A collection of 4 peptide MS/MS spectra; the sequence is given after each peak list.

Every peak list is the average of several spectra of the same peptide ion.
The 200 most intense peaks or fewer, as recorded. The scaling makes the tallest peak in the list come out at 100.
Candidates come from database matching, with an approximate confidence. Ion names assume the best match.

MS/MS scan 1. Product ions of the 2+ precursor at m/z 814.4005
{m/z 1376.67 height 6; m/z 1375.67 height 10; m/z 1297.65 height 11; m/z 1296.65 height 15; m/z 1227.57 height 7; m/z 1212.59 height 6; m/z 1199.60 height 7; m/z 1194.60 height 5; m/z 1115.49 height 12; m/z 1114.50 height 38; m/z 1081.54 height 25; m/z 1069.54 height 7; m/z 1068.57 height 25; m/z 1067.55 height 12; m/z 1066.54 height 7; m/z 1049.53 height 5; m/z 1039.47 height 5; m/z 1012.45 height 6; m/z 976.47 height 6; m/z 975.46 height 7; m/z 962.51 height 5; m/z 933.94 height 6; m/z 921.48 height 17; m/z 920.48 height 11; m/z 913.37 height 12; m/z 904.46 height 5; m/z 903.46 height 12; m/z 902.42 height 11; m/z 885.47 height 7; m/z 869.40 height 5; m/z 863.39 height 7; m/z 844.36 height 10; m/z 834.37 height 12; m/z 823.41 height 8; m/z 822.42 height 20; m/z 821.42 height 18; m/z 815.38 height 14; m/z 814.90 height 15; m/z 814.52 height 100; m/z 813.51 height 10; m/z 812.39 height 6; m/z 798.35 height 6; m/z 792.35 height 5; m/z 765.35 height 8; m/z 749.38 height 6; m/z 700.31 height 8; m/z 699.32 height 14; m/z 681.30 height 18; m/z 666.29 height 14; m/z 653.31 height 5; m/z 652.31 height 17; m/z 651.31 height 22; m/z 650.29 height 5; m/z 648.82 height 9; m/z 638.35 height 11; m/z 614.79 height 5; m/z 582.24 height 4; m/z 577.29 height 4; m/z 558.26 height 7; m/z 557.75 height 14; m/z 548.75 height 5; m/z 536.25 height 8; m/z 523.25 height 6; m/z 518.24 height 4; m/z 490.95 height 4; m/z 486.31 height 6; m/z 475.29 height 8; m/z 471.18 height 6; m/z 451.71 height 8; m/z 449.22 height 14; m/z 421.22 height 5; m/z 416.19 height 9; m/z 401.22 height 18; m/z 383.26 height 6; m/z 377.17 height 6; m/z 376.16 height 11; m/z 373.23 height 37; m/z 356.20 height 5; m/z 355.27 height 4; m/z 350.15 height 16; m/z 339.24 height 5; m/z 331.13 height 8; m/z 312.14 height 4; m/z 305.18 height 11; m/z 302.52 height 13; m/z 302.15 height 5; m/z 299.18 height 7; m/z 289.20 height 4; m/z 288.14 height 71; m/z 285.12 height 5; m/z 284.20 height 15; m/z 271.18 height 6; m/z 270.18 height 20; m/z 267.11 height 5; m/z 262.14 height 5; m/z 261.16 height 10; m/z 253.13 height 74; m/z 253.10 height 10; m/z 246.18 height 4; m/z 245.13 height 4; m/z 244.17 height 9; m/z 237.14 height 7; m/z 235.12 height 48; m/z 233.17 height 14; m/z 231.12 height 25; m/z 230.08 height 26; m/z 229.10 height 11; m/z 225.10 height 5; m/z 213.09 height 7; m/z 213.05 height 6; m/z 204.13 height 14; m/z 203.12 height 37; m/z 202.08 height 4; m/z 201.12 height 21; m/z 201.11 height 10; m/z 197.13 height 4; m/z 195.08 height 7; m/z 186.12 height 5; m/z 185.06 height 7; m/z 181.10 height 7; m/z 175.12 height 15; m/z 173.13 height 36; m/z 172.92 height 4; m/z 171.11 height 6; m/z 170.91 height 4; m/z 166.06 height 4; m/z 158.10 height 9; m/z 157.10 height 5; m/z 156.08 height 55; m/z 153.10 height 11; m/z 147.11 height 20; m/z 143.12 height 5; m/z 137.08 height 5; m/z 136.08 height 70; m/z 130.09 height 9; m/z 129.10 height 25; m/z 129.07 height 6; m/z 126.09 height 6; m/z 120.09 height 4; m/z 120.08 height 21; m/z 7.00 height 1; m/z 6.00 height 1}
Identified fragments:
156.08  y1 +H
253.13  y2 +P
416.19  y3 +Y
666.29  y5 +SY
765.35  y6 +V
902.42  y7 +H
451.71  y7^2
1114.50  y9 +PD
557.75  y9^2
1227.57  y10 +L
231.12  b2 +MV
288.14  b3 +G
401.22  b4 +L
962.51  b9
1375.67  b12 +SYY
235.12  y2-18
548.75  y9-18^2
1194.60  b11-18
203.12  a2
373.23  a4
270.18  VGL internal
284.20  GLL internal
350.15  PDH internal
383.26  VGLL internal
449.22  PDHV internal
536.25  PDHVS internal
699.32  PDHVSY internal
136.08  immonium Y
137.08  immonium Y iso1
271.18  VGL internal iso1
700.31  PDHVSY internal iso1
1115.49  y9 iso1
1376.67  b12 iso1
Peptide call: MVGLLPDHVSYYPH
Probability: 99%
Source protein: Putrescine export system ATP-binding protein SapF (sapF, P0AAH8)
Position in protein: 136-149
Taxon: Escherichia coli

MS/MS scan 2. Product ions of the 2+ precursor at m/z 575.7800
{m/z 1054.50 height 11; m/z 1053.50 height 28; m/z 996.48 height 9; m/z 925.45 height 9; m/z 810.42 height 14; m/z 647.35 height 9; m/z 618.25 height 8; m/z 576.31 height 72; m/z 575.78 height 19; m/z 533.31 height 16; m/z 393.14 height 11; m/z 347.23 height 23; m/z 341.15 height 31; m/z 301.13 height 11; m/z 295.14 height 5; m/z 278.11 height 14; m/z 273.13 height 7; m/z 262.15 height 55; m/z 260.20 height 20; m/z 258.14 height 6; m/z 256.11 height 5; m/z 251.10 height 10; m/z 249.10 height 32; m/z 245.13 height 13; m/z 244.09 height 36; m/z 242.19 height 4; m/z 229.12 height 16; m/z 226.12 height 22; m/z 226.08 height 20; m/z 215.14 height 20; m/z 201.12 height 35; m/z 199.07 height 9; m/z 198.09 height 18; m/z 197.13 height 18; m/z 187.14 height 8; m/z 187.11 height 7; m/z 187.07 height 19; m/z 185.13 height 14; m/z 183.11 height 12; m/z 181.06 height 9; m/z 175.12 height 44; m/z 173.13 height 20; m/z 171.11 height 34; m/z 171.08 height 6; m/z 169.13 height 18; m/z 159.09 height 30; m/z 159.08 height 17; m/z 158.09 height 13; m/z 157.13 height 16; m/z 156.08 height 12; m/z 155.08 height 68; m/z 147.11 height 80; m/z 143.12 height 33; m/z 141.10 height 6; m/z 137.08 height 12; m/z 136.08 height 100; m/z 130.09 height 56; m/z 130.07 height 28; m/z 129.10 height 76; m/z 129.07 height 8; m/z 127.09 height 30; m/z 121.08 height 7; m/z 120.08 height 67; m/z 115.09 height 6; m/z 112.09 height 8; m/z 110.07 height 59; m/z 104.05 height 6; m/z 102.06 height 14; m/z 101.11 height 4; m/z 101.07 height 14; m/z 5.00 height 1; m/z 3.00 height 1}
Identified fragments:
147.11  y1 +K
260.20  y2 +L
347.23  y3 +S
533.31  y4 +W
647.35  y5 +N
810.42  y6 +Y
925.45  y7 +D
996.48  y8 +A
1053.50  y9 +G
155.08  b2 +PG
226.12  b3 +A
341.15  b4 +D
618.25  b6 +YN
129.10  y1-18
130.09  y1-17
242.19  y2-18
127.09  a2
575.78  prec^2
244.09  GAD internal
393.14  DYN internal
101.11  immonium K
136.08  immonium Y
159.09  immonium W
137.08  immonium Y iso1
1054.50  y9 iso1
Peptide call: PGADYNWSLK
Probability: 99%
Source protein: Lipoyl synthase (lipA, P60716)
Position in protein: 207-216
Taxon: Escherichia coli

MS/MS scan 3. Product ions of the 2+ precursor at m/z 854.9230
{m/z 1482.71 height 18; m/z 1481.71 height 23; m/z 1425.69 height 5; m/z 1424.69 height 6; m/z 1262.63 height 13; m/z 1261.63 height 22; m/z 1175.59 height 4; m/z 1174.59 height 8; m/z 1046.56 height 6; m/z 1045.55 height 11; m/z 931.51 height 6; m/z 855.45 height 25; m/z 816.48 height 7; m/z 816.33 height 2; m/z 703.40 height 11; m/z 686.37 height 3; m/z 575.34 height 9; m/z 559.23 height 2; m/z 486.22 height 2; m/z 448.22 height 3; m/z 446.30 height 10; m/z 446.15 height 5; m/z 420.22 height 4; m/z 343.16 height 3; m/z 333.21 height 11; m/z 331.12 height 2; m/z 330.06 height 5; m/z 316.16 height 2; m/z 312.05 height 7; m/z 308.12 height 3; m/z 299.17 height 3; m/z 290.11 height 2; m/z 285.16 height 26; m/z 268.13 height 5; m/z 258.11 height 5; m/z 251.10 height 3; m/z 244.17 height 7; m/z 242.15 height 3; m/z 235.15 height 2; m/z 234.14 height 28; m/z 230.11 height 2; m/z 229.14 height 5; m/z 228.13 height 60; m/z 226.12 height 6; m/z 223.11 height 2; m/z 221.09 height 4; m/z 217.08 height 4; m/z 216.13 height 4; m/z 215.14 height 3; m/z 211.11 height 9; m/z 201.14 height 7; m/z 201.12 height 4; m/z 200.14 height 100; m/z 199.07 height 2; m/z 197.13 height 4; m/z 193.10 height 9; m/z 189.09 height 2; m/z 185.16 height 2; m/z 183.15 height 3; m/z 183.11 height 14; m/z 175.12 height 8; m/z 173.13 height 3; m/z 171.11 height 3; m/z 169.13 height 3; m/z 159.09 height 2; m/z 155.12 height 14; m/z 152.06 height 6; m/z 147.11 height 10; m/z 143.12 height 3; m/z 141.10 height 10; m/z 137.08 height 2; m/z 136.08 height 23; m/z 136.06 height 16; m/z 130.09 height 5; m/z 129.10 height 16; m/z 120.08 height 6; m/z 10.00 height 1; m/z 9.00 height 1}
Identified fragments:
147.11  y1 +K
234.14  y2 +S
333.21  y3 +V
446.30  y4 +L
575.34  y5 +E
703.40  y6 +Q
816.48  y7 +I
931.51  y8 +D
1045.55  y9 +N
1174.59  y10 +E
1261.63  y11 +S
1424.69  y12 +Y
1481.71  y13 +G
228.13  b2 +NI
285.16  b3 +G
448.22  b4 +Y
129.10  y1-18
130.09  y1-17
216.13  y2-18
686.37  y6-17
211.11  b2-17
268.13  b3-17
200.14  a2
420.22  a4
143.12  IG-28 internal
171.11  IG internal
189.09  SE-28 internal
193.10  GY-28 internal
199.07  SE-18 internal
217.08  SE internal
221.09  GY internal
223.11  YS-28 internal
230.11  QE-28 internal
242.15  IQ internal
251.10  YS internal
258.11  QE internal
290.11  GYS-18 internal
308.12  GYS internal
331.12  SEN internal
343.16  NDI internal
446.15  SEND internal
486.22  DIQE internal
136.08  immonium Y
137.08  immonium Y iso1
201.14  a2 iso1
229.14  b2 iso1
235.15  y2 iso1
1046.56  y9 iso1
1175.59  y10 iso1
1262.63  y11 iso1
1425.69  y12 iso1
1482.71  y13 iso1
Peptide call: NIGYSENDIQELVSK
Probability: 99%
Source protein: L-carnitine CoA-transferase (caiB, P31572)
Position in protein: 384-398
Taxon: Escherichia coli

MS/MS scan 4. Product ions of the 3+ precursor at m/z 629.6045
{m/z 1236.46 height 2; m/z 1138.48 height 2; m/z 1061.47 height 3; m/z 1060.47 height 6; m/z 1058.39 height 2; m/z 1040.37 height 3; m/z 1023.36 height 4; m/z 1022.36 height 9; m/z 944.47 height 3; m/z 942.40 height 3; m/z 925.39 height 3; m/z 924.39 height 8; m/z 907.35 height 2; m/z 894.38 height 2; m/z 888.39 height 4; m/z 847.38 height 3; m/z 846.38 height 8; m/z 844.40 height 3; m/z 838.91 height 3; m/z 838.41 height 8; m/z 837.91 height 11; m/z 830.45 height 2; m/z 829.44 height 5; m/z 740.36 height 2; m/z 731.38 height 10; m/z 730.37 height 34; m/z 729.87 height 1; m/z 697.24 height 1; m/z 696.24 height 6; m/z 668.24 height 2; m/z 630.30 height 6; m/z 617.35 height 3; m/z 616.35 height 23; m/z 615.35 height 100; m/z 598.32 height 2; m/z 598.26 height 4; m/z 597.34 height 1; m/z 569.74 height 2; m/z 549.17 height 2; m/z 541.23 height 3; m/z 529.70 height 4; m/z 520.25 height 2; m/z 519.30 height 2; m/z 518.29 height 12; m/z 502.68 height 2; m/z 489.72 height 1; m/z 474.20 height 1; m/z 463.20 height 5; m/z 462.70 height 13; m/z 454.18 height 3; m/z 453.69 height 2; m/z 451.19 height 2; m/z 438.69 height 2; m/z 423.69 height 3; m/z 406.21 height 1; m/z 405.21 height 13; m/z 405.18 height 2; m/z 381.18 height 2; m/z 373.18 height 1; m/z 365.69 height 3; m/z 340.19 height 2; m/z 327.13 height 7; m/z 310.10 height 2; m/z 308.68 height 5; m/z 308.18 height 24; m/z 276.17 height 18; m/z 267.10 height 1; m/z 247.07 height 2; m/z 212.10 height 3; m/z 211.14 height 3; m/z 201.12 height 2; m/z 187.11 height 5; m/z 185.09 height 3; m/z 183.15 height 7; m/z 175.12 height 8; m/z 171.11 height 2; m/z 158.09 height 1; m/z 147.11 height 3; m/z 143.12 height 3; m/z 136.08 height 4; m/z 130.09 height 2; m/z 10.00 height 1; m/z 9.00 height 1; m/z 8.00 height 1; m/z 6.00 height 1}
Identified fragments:
175.12  y1 +R
276.17  y2 +T
405.21  y3 +E
518.29  y4 +I
615.35  y5 +P
308.18  y5^2
730.37  y6 +D
365.69  y6^2
829.44  y7 +V
944.47  y8 +D
158.09  y1-17
597.34  y5-18
598.32  y5-17
183.15  PI-28 internal
211.14  PI internal
340.19  PIE internal
308.68  y5^2 iso1
406.21  y3 iso1
519.30  y4 iso1
616.35  y5 iso1
617.35  y5 iso2
731.38  y6 iso1
830.45  y7 iso1
Peptide call: MS[Phospho]ERFPN[Deamidated]DVDPIETR
Probability: 99%
Source protein: Pyruvate dehydrogenase E1 component (aceE, P0AFG8)
Position in protein: 1-15
Taxon: Escherichia coli

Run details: This one is from Escherichia coli. Fragment ions were generated by HCD.